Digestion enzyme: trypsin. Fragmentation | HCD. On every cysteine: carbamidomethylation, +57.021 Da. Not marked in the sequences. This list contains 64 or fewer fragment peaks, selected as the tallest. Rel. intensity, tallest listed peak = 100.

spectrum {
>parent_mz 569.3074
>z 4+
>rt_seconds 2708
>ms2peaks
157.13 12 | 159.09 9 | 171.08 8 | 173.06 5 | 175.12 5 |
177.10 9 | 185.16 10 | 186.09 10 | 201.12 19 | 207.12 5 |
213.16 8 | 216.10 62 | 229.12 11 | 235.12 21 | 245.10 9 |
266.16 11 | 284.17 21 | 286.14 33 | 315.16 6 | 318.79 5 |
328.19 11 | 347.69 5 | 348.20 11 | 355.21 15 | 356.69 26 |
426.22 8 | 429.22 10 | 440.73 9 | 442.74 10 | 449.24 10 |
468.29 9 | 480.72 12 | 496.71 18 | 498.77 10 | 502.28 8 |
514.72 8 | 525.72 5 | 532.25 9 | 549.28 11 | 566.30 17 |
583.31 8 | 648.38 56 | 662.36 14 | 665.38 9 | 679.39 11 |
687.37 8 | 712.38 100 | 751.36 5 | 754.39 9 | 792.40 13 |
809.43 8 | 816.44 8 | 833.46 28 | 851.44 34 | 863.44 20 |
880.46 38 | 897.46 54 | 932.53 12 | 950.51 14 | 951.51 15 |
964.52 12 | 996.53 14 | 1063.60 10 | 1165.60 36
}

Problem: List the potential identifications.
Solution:
1) TNVPHIFAIGDIVGQPM[Oxidation]LAHK | very strong

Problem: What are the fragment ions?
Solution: y2 = 284.17, y3 = 355.21, y4 = 468.29, y6 = 712.38, y6^2+ = 356.69, y8 = 897.46, y8^2+ = 449.24, y9 = 996.53, y9^2+ = 498.77, b2 = 216.10, b3 = 315.16, b5 = 549.28, b6 = 662.36, b7 = 809.43, b8 = 880.46, b8^2+ = 440.73, b11 = 1165.60, b11^2+ = 583.31, y2-H2O = 266.16, y6-CH4SO = 648.38, y8-CH4SO = 833.46, y9-CH4SO = 932.53, b5-NH3 = 532.25, b7-NH3 = 792.40, b8-NH3 = 863.44, b18-H2O^2+ = 951.51, GD internal = 173.06, IV-CO internal = 185.16, GQ internal = 186.09, DI-CO internal = 201.12, PH-CO internal = 207.12, IV internal = 213.16, DI internal = 229.12, PH internal = 235.12, PM[Oxidation] internal = 245.10, IGD internal = 286.14, DIV internal = 328.19, PM[Oxidation]LA internal = 429.22, PHIFA internal = 566.30, PHIFAI internal = 679.39

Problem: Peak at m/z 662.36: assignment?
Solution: The identity of the m/z 662.36 peak is b6: the first 6 residues (TNVPHI), charge 1+.

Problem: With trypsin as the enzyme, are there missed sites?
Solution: The peptide contains none.